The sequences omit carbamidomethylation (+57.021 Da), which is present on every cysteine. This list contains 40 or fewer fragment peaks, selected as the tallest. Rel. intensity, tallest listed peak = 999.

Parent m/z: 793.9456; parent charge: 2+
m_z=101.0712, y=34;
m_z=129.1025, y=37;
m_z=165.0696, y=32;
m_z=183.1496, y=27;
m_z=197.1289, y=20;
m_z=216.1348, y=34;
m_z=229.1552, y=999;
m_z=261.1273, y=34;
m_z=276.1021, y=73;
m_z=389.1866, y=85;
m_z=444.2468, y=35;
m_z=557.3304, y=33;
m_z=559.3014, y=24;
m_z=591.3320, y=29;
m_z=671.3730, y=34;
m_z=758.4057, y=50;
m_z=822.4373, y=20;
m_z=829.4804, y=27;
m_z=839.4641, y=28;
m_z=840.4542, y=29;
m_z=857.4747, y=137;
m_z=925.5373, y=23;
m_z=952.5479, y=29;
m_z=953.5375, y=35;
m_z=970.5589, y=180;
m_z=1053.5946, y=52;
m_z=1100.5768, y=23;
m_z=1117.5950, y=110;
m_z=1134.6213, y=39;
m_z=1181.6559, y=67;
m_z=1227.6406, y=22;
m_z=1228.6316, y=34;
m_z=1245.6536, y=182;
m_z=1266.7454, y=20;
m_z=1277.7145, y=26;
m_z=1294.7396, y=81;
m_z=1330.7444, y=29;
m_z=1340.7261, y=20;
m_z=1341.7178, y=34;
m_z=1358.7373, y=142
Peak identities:
229.16	y2 +PI
829.48	y7
216.13	b2 +SK
444.25	b4 +LD
557.33	b5 +L
671.37	b6 +N
758.41	b7 +S
857.47	b8 +V
970.56	b9 +L
1117.60	b10 +M[Oxidation]
559.30	b10(2+)
1245.65	b11 +Q
1358.74	b12 +I
839.46	b8-H2O
840.45	b8-NH3
952.55	b9-H2O
953.54	b9-NH3
1053.59	b10-CH4SO
1100.58	b10-NH3
1181.66	b11-CH4SO
1227.64	b11-H2O
1228.63	b11-NH3
1294.74	b12-CH4SO
1340.73	b12-H2O
1341.72	b12-NH3
1330.74	a12
261.13	int(LM[Oxidation])
276.10	int(M[Oxidation]Q)
389.19	int(LM[Oxidation]Q)
101.07	immonium Q
Peptide call: SKLDLNSVLM[Oxidation]QIPI
Est. probability: 0.98
Also possible: none close
PTMs: oxidation on M10; Formula: C70H123N17O22S; Bonds covered: 10 of 13; Observed mass: 1585.877 Da

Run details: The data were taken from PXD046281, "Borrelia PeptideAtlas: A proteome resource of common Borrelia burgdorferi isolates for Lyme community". Species: Borreliella burgdorferi. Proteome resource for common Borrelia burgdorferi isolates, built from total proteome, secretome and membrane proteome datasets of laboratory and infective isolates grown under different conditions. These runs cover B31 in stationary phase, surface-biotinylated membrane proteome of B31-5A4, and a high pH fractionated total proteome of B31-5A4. Conditions of this sample: run type: fraction series; strain: B31-5A4; extract: total proteome, high pH reversed-phase fractionation; fraction: fraction 12.